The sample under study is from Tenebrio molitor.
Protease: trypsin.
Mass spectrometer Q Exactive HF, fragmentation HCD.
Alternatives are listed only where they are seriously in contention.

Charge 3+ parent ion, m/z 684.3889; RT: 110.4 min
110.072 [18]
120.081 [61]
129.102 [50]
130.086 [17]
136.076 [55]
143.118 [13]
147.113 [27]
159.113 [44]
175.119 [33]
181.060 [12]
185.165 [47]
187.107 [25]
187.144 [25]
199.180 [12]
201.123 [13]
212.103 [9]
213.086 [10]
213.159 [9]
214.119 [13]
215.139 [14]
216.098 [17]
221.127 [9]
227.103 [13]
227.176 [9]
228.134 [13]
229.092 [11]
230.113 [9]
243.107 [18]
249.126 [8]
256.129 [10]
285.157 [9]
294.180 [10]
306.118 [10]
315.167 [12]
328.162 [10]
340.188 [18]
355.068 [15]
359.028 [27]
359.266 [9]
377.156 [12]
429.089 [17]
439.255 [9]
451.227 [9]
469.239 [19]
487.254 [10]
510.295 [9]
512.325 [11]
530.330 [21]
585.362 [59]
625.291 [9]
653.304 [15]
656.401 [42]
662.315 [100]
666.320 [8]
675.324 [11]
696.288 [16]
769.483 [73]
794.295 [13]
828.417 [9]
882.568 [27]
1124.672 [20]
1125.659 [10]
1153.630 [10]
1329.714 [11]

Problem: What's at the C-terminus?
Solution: Lysine [K].

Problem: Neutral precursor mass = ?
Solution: 2050.145 Da [(m/z − 1.00728) × 3].

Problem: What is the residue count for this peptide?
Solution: Its length is 19 residues.

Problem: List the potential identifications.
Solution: {"SVQTAINNVNQIIAPELVK": "almost certain"}

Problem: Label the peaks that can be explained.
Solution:
147.113  y1
359.266  y3
585.362  y5
656.401  y6
769.483  y7
882.568  y8
1124.672  y10
187.107  b2
315.167  b3
487.254  b5
828.417  b8
129.102  y1-H2O
130.086  y1-NH3
469.239  b5-H2O
159.113  a2
328.162  int(NNV)
340.188  int(PEL)
439.255  int(PELV)

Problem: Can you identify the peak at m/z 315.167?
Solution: You are looking at b3 at m/z 315.167, which corresponds to the first 3 residues (SVQ), charge 1+.

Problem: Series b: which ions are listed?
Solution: b2, b3, b5 and b8.

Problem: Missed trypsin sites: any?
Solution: Missed sites: 0.

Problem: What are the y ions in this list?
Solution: y1, y3, y5, y6, y7, y8 and y10.